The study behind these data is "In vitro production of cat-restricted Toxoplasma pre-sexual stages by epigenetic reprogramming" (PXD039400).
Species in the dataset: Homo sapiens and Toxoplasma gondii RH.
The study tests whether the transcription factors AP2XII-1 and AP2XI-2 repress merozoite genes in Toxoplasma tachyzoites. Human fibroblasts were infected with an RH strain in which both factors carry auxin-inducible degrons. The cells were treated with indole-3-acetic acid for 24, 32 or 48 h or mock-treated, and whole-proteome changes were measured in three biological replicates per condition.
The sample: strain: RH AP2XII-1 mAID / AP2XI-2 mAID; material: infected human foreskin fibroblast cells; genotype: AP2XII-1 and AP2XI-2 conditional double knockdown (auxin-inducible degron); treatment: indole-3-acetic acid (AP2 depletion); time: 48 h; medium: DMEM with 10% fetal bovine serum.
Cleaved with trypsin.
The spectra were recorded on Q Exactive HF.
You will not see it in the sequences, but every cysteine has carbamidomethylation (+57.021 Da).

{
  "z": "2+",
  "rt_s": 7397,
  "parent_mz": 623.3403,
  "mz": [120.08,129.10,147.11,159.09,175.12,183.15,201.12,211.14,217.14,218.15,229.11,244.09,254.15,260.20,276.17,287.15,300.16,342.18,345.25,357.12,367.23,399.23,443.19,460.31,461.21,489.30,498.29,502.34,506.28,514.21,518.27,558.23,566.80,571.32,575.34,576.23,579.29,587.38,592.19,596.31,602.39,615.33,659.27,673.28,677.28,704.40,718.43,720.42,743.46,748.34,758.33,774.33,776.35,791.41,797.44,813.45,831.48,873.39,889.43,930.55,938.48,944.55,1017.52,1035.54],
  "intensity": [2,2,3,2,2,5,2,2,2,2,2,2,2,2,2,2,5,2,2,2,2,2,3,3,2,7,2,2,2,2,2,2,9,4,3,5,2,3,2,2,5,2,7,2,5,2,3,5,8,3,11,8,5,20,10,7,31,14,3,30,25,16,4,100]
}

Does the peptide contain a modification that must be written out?
The answer is no.

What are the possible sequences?
LPPFSEDTVLK
Match probability: 99%

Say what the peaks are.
{"1035.54": "y9", "938.48": "y8", "791.41": "y7", "566.80": "y10^2+", "677.28": "internal PFSEDT", "183.15": "a2", "576.23": "internal PFSED", "1017.52": "y9-H2O", "460.31": "y4", "575.34": "y5", "147.11": "y1", "260.20": "y2", "211.14": "b2", "120.08": "immonium F", "129.10": "y1-H2O", "461.21": "internal PFSE", "201.12": "internal TV"}

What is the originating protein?
Glutamate/leucine/phenylalanine/valine dehydrogenase family protein (TGVEG_249390, A0A125YQU5, Toxoplasma gondii), residues 556 to 566 (not unique: other genes encoding it, 1).

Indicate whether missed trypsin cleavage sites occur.
The peptide contains none.